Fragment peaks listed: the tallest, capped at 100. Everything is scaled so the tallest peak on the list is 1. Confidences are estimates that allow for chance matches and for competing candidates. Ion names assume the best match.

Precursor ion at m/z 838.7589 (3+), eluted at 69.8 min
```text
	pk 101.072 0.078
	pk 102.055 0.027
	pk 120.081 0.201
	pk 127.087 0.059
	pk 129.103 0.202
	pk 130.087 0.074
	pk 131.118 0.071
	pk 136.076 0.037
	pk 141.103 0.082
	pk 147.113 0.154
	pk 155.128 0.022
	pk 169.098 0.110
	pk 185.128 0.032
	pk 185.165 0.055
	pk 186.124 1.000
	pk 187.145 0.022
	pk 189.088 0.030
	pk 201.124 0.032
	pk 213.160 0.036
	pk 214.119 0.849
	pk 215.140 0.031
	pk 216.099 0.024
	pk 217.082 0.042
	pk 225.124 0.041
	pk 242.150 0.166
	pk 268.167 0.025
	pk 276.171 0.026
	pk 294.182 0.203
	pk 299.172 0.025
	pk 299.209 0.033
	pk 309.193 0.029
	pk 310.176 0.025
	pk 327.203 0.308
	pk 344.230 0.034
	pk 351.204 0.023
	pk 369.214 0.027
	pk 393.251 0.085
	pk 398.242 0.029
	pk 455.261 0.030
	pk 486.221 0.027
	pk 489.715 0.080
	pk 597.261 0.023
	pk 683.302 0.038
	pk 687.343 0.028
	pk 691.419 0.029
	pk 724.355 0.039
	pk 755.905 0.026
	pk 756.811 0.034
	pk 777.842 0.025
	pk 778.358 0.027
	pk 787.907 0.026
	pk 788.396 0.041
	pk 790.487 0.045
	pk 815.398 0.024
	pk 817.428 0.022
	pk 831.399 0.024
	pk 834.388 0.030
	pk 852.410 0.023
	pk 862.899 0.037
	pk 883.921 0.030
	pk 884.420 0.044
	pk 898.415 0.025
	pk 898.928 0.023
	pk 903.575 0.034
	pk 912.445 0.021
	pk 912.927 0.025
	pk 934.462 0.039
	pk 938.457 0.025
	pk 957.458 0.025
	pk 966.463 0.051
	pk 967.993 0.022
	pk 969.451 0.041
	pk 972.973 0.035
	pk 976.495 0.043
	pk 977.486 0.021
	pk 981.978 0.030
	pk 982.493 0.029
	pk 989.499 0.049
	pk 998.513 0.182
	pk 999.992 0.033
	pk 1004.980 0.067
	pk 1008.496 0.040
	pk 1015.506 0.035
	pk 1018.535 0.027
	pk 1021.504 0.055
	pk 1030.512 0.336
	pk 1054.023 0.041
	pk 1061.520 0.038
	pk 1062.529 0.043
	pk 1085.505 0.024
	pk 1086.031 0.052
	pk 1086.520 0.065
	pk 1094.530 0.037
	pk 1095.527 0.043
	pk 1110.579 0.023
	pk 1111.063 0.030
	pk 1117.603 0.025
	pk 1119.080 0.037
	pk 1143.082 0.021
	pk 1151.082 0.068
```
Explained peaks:
101.072 → Q immonium
120.081 → F immonium
129.103 → y1-H2O
130.087 → y1-NH3
147.113 → y1
185.128 → internal AI
185.165 → internal VL-CO
186.124 → a2
213.160 → internal VL
214.119 → b2
216.099 → internal SQ
242.150 → internal LQ
276.171 → y2-H2O
294.182 → y2
299.172 → internal NAI
299.209 → a3
309.193 → b3-H2O
310.176 → b3-NH3
327.203 → b3
393.251 → y3
398.242 → internal LVNA
455.261 → b4
691.419 → y6
790.487 → y7
817.428 → prec-CH4SO 3+
903.575 → y8
938.457 → y17 2+
972.973 → y18-H2O 2+
981.978 → y18 2+
998.513 → y19-CH4SO 2+
1021.504 → y19-H2O 2+
1030.512 → y19 2+
1086.031 → y20-NH3 2+
1094.530 → y20 2+
1119.080 → y21-CH4SO 2+
1151.082 → y21 2+
Suggested sequence: NVLQPSSVDSQTAM(ox)VLVNAIVFK + a calcium ion in place of two protons (+37.947 Da) (site open), probability 90%
Protein: Ovalbumin (SERPINB14, P01012)

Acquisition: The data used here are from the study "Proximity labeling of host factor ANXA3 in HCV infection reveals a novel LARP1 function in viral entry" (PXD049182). The sample: organism: Homo sapiens; hepatitis C virus; strain: Huh7.5; material: cell lysate streptavidin pull-down; extract: biotinylated proteins, streptavidin enrichment, in-gel trypsin digest. The protease used was trypsin. The instrument was Q Exactive, and the fragmentation method was HCD.